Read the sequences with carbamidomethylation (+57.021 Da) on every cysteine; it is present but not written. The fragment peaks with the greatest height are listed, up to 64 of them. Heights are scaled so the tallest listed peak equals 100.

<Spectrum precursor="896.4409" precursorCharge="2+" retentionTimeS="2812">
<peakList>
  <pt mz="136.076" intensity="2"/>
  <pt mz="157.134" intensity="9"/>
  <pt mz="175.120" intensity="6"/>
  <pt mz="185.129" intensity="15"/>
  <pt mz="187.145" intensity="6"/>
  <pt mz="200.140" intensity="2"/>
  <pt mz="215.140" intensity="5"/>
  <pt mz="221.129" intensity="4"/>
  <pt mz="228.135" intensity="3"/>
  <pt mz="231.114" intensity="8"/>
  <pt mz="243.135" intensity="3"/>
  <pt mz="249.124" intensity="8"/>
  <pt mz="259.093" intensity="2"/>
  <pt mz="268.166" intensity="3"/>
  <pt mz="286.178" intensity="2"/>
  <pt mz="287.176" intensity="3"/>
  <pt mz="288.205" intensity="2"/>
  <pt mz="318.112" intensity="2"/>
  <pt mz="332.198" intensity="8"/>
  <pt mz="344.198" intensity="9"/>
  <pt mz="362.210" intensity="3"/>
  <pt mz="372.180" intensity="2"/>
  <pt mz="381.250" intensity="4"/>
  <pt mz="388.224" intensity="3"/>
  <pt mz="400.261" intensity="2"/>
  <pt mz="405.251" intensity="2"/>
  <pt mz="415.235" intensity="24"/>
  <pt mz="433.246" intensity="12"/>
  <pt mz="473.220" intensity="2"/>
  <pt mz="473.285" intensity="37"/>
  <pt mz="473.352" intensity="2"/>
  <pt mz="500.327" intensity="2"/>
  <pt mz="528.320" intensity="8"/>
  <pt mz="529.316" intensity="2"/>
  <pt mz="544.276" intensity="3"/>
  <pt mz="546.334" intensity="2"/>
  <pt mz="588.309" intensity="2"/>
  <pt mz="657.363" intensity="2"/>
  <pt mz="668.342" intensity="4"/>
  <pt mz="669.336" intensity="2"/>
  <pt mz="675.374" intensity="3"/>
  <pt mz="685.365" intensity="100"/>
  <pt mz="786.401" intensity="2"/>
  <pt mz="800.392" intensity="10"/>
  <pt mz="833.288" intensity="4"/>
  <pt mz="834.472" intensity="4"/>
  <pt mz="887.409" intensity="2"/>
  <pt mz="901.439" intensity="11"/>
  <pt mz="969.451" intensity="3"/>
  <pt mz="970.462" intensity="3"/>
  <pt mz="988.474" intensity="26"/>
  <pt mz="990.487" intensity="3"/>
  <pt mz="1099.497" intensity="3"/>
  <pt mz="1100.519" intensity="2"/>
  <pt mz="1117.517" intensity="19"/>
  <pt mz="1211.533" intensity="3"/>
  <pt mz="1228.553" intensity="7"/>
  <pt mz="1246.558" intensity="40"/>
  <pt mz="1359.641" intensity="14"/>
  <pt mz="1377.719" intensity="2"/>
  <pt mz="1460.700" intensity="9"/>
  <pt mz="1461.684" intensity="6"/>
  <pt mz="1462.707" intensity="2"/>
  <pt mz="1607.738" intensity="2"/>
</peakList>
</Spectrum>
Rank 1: ALFTIEESTDPDGQIR
Probability: 0.99
Could also be: none close
Calculated mass: 1790.8687 Da; Mass error: -0.8 ppm; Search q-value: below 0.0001; Protein match: Small ribosomal subunit protein mS38 (FUG_LOCUS541889, A0A2H3H9P0); Location: 246-261; Precursor neutral mass: 1790.867 Da
Ion assignments:
mz,ion
157.134,a2
175.120,y1
185.129,b2
187.145,int. TI-28
215.140,int. TI
221.129,int. FT-28
231.114,int. FT-18
243.135,int. IE
249.124,int. FT
259.093,int. EE
288.205,y2
332.198,b3
344.198,int. LFT-18
362.210,int. LFT
372.180,int. IEE
405.251,a4
415.235,b4-18
433.246,b4
473.285,y4
528.320,b5-18
546.334,b5
588.309,y5
657.363,b6-18
668.342,y6-17
675.374,b6
685.365,y6
786.401,b7-18
800.392,y7
901.439,y8
970.462,y9-18
988.474,y9
1099.497,y10-18
1117.517,y10
1228.553,y11-18
1246.558,y11
1359.641,y12
1460.700,y13

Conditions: In terms of species, the sample is from Fusarium graminearum. Experimental condition: extract: stress granule-enriched fraction. Digestion protease: trypsin. MS/MS acquired on Q Exactive.